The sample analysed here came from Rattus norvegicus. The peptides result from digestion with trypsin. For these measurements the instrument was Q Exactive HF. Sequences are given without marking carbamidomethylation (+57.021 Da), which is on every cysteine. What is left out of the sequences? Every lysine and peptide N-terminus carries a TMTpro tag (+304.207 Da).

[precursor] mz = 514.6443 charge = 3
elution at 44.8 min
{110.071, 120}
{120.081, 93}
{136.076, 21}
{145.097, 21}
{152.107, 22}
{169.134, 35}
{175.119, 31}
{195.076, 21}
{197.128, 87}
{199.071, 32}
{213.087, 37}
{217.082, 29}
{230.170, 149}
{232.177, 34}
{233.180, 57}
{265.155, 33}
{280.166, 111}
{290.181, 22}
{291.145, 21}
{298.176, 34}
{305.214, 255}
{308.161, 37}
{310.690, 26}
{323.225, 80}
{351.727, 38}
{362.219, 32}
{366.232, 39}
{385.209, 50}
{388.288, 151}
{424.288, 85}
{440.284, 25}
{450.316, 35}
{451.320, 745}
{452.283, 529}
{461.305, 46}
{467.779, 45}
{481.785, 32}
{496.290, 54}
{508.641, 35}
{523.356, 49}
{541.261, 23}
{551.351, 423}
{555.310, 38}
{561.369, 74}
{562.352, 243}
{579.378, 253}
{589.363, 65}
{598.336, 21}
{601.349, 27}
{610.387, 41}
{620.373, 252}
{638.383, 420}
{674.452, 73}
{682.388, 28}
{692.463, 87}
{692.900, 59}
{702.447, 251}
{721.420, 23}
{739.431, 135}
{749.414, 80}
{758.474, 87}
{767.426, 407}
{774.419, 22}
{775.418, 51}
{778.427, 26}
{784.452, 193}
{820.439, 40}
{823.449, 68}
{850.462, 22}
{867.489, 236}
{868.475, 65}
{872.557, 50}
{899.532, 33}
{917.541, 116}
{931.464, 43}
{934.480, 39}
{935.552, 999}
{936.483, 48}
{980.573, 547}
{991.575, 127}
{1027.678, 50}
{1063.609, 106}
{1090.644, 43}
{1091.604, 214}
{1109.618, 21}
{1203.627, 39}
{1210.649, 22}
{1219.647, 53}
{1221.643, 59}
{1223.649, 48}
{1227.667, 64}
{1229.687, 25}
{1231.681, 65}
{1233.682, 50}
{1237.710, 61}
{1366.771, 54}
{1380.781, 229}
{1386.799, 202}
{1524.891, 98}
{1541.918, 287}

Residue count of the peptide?
Length: 8 residues.

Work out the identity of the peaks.
120.081  immonium F
305.214  tag ion
424.288  a1
451.320  y1
452.283  b1
496.290  y6++
508.641  p-H2O+++
523.356  a2
551.351  b2
610.387  a3
620.373  b3-H2O
638.383  b3
739.431  a4
749.414  b4-H2O
758.474  y4-NH3
767.426  b4
991.575  y6
1063.609  a7
1090.644  y7
1091.604  b7
1541.918  p

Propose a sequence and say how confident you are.
FVSENLPK - 95%

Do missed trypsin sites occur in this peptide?
There are none.

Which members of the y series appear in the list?
y1, y6 and y7.